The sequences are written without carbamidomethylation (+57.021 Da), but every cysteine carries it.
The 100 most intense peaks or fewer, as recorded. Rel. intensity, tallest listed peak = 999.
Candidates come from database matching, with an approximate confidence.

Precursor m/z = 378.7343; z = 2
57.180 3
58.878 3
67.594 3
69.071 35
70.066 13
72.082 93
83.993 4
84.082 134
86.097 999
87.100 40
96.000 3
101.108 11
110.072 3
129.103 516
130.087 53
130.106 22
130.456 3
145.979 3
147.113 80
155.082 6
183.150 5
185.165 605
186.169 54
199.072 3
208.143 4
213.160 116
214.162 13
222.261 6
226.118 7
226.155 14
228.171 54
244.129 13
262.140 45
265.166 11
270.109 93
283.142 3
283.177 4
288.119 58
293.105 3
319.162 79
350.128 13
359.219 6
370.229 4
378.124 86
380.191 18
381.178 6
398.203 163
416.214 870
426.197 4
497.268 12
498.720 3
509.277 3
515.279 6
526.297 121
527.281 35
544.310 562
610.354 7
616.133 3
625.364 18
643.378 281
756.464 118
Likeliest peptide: IVKPGDK [almost certain, 99%]
Mods: none
Elemental formula: C34H61N9O10
Calculated monoisotopic mass: 755.4541 Da
Matched intensity: 94%
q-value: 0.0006
Source protein: Pyruvate carboxylase (SMACR_05967, A0A8S8ZUM7)
Position in protein: 1147-1153
Protein's organism: Sordaria macrospora
Precursor neutral mass: 755.454 Da
Residues the ladder does not order: none
Fragment annotation:
147.113 y1
262.140 y2
319.162 y3
416.214 y4
544.310 y5
643.378 y6
213.160 b2
610.354 b6
129.103 y1-H2O
130.087 y1-NH3
244.129 y2-H2O
398.203 y4-H2O
526.297 y5-H2O
527.281 y5-NH3
625.364 y6-H2O
185.165 a2
756.464 parent
155.082 internal PG
226.155 internal KP
228.171 internal VK
270.109 internal PGD
283.177 internal KPG
70.066 imm. P
72.082 imm. V
84.082 imm. K-NH3
86.097 imm. L/I
101.108 imm. K
87.100 imm. L/I 13C
130.106 y1-H2O 13C
186.169 a2 13C
214.162 b2 13C

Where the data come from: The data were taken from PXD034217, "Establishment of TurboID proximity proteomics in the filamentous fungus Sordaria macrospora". Sampled organism(s): Sordaria macrospora. The sample: material: mycelium; medium: Sordaria Westergaard's medium with 50 nM biotin and 40 mg/L arginine; time: 4 days growth; treatment: biotin boost 10 µM, 30 min; extract: biotin affinity purification (Strep-Tactin). Cleaved with trypsin. Instrument = Q Exactive HF. Fragment peaks have been charge-reduced to 1+ wherever their charge could be determined.